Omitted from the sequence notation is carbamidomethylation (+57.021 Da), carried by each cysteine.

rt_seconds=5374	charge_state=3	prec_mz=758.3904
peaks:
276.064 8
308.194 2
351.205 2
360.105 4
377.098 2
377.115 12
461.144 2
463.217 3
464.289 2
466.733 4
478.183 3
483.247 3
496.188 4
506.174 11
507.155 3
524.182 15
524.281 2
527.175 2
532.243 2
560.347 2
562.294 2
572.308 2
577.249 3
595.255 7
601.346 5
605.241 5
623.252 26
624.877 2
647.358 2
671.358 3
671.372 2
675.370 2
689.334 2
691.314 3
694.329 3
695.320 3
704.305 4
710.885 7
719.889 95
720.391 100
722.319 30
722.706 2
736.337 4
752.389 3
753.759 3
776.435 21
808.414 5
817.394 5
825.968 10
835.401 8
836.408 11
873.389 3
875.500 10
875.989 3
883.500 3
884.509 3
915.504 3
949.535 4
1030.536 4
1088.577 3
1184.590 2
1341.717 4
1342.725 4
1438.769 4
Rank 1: CDTFVVLPPLTDSNLHIFGK, firm
Modified residues: only the fixed ones
Formula: C104H161N25O30S
Precursor error: -3.0 ppm
Intensity explained: 80%
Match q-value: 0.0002
Source protein: Secernin-3 (EDS130_LOCUS11559, A0A814C2P7)
Residues: 10-29
Residues whose order the peaks leave open: C1-D2, P9-T11, S13-L15, F18-K20
Annotated peaks: 276.064: b2, 351.205: y3, 377.115: b3, 463.217: int DTFV, 464.289: y4, 496.188: a4, 506.174: b4-18, 524.182: b4, 595.255: a5, 601.346: y5, 605.241: b5-18, 623.252: b5, 671.358: y12^2, 704.305: b6-18, 710.885: y13-18^2, 719.889: y13^2, 720.391: y13^2 M+1, 722.319: b6, 752.389: p-18^3, 776.435: y14^2, 817.394: b7-18, 825.968: y15^2, 835.401: b7, 875.500: y16^2, 915.504: y8, 1030.536: y9, 1341.717: y12, 1342.725: y12 M+1, 1438.769: y13

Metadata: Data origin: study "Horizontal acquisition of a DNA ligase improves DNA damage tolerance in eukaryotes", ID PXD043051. The sample was prepared from Adineta vaga. Conditions of this sample: material: whole animal soluble protein extract. Peptides were produced with trypsin as the protease. Spectra were acquired on timsTOF Pro.